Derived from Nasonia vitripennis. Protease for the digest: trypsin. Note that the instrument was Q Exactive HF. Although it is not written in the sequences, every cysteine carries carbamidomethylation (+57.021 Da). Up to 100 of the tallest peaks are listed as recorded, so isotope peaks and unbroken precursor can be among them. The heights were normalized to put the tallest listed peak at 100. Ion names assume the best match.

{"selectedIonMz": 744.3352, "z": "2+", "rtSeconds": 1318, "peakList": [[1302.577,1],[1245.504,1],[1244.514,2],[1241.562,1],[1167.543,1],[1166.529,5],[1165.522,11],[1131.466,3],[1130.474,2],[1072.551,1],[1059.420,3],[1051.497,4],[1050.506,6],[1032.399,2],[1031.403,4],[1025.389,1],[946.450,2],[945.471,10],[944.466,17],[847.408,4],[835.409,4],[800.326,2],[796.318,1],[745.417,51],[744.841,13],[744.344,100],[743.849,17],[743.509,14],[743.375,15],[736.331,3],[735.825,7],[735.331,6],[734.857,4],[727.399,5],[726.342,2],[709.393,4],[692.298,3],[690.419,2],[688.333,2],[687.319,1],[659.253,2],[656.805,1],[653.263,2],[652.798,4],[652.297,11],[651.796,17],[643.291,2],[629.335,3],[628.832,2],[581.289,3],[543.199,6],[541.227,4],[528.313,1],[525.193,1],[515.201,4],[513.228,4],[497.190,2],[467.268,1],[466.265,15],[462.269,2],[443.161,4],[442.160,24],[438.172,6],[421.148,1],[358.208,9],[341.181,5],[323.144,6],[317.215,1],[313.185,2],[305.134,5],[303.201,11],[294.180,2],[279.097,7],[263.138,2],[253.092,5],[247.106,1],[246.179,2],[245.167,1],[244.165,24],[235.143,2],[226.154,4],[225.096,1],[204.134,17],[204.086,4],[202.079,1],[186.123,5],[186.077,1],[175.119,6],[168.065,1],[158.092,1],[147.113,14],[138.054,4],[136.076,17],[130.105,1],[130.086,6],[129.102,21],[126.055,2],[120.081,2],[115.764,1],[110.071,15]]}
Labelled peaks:
mz,ion
110.071,imm H
120.081,imm F
129.102,y1-H2O
130.086,y1-NH3
130.105,y1-H2O isotope
147.113,y1
158.092,a2
225.096,int HD-CO
226.154,y2-H2O
244.165,y2
245.167,y2 isotope
253.092,int HD
305.134,b3-H2O
323.144,b3
341.181,y3-NH3
358.208,y3
421.148,b4-NH3
438.172,b4
528.313,y5
643.291,y11-NH3++
651.796,y11++
652.297,y11++ isotope
652.798,y11++ 2nd isotope
653.263,b6
687.319,y12++
688.333,y6
735.331,p-H2O++
735.825,p-NH3++
736.331,p-NH3++ isotope
800.326,b7
835.409,y7
946.450,y8-NH3
1031.403,b9
1032.399,b9 isotope
1050.506,y9
1130.474,b10
1165.522,y10
1166.529,y10 isotope
1167.543,y10 2nd isotope
1244.514,b11
1302.577,y11
First choice: NAHDSQFCAVNPK
Match confidence: 99%
Chemical formula: C62H94N20O21S; Error: -4.3 ppm; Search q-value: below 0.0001; Taxon: Nasonia vitripennis; Measured neutral mass: 1486.656 Da